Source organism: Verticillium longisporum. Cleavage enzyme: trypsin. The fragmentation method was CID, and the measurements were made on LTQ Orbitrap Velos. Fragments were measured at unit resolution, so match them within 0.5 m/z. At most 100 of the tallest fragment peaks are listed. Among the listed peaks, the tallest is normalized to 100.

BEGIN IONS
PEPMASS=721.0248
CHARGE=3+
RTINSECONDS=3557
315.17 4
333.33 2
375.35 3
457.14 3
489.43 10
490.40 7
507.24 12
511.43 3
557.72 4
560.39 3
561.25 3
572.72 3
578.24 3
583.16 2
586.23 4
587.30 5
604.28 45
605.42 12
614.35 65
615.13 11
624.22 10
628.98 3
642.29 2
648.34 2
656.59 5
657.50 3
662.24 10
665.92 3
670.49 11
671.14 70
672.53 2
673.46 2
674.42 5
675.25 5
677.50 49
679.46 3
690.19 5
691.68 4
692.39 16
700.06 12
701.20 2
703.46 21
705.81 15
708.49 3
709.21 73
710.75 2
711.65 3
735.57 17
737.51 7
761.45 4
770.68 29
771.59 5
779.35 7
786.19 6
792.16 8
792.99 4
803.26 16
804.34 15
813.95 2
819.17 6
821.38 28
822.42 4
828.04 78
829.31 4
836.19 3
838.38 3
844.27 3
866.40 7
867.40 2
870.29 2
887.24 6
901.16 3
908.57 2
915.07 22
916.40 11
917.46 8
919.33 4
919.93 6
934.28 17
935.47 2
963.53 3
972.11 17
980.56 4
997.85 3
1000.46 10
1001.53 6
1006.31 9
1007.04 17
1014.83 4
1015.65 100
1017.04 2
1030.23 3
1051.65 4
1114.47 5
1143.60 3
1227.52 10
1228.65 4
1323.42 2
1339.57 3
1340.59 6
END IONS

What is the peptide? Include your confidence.
ITQNFPGEINLIENAC(pam)NSL
Probability correct: 0.90
Runners-up: none in contention

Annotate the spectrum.
1015.65 is b18^2, 828.04 is b15^2, 671.14 is b12^2, 614.35 is b11^2, 604.28 is b5, 821.38 is y7, 915.07 is b16^2, 735.57 is b13^2, 972.11 is b17^2, 692.39 is y6, 803.26 is y7-H2O, 605.42 is b5 M+1, 507.24 is y4, 916.40 is y8-H2O, 1000.46 is b9, 1227.52 is b11, 1001.53 is b9 M+1, 1114.47 is b10, 587.30 is b5-NH3, 1228.65 is b11 M+1, 822.42 is y7 M+1, 578.24 is y5, 333.33 is y3

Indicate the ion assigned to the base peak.
What appears at m/z 1015.65 is b18^2, namely the first 18 residues (ITQNFPGEINLIENACNS), charge 2+.